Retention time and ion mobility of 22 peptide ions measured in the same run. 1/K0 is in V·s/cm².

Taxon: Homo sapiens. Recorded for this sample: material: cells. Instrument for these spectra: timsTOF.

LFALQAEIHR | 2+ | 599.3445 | 44.3 min | 0.942
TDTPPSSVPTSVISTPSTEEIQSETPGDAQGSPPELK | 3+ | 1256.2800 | 60.2 min | 1.146
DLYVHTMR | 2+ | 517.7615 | 23.2 min | 0.871
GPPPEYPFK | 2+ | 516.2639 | 33.8 min | 0.850
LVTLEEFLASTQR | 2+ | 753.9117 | 80.8 min | 1.032
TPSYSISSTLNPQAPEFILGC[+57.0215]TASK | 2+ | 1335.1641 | 76.5 min | 1.355
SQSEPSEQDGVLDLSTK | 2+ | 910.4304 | 38.6 min | 1.096
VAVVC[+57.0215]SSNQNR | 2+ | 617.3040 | 9.9 min | 0.912
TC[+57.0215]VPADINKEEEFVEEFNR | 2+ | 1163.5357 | 61.1 min | 1.250
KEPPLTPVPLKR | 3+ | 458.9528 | 25.2 min | 0.817
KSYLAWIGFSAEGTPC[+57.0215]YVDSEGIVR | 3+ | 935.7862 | 77.8 min | 1.002
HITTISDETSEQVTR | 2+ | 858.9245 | 20.5 min | 1.081
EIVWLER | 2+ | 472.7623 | 51.9 min | 0.810
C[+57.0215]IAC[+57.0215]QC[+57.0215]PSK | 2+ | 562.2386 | 8.4 min | 0.876
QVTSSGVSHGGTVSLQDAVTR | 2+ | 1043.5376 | 30.4 min | 1.207
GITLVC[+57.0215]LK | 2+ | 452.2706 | 48.2 min | 0.816
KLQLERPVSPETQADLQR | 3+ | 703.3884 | 30.0 min | 0.910
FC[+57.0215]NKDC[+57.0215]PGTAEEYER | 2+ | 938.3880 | 14.9 min | 1.129
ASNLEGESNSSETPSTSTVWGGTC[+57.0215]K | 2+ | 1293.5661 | 37.2 min | 1.300
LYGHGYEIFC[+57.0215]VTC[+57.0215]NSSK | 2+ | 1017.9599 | 48.3 min | 1.179
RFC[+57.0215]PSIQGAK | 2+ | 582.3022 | 16.7 min | 0.923
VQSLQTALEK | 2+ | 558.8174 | 29.0 min | 0.882